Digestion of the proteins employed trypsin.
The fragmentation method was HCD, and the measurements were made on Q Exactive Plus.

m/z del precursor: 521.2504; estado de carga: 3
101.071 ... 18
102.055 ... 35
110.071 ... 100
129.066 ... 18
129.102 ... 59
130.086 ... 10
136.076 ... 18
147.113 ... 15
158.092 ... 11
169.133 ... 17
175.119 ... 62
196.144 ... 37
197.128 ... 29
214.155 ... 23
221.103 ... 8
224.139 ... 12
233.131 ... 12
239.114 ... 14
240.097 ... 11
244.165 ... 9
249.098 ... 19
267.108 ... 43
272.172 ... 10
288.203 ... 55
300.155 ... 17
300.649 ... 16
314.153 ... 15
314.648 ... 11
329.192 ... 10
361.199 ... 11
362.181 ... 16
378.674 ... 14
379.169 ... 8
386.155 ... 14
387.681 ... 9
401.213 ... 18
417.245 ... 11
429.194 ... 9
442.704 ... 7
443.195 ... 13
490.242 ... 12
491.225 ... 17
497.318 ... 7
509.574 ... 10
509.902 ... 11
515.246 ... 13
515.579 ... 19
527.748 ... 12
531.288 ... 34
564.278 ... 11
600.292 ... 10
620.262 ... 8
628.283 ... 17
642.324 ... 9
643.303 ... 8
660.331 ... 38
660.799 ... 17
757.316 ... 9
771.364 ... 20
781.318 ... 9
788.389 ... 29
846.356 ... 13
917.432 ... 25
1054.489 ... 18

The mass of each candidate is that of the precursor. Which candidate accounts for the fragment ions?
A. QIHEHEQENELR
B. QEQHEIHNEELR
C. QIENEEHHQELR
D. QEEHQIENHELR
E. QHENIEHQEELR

A
Compare the matched b and y ions: 11 for A, 4 for B, 4 for C, 3 for D and 3 for E.

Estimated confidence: very high, 99%
Fragment matches: 101.071 a1; 102.055 immonium E; 110.071 immonium H; 158.092 y1-17; 175.119 y1; 214.155 a2; 224.139 b2-18; 239.114 int. HE-28; 249.098 int. HE-18; 267.108 int. HE; 288.203 y2; 314.153 b5-18(2+); 314.648 b5-17(2+); 361.199 b3-18; 362.181 b3-17; 378.674 b6-18(2+); 379.169 b6-17(2+); 387.681 b6(2+); 417.245 y3; 442.704 b7-18(2+); 443.195 b7-17(2+); 490.242 b4-18; 491.225 b4-17; 515.246 prec-18(3+); 515.579 prec-17(3+); 527.748 y8(2+); 531.288 y4; 628.283 b5-17; 642.324 y5-18; 643.303 y5-17; 660.331 y5; 660.799 y10(2+); 771.364 y6-17; 788.389 y6; 917.432 y7; 1054.489 y8